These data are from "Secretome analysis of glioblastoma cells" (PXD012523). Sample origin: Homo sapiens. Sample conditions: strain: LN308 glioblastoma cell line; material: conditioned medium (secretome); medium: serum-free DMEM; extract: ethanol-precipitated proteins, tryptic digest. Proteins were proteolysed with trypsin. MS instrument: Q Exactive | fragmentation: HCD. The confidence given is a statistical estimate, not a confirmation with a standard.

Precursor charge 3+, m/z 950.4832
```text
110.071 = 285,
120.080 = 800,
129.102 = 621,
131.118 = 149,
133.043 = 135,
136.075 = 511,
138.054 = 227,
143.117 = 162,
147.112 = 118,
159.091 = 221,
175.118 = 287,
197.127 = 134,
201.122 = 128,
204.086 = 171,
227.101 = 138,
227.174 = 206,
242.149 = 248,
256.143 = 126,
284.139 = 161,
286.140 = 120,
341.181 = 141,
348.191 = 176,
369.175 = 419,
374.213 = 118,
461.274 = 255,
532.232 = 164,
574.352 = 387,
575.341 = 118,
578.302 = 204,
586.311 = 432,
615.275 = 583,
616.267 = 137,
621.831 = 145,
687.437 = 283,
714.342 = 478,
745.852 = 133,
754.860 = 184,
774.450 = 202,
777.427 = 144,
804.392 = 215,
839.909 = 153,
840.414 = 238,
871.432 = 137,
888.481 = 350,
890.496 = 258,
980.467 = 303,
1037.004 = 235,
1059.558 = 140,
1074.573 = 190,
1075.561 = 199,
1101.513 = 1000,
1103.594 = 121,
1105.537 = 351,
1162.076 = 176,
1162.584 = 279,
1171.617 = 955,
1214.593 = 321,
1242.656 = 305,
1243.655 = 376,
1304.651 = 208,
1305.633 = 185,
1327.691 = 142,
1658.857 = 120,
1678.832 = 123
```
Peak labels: nothing assigned
Best hit: none found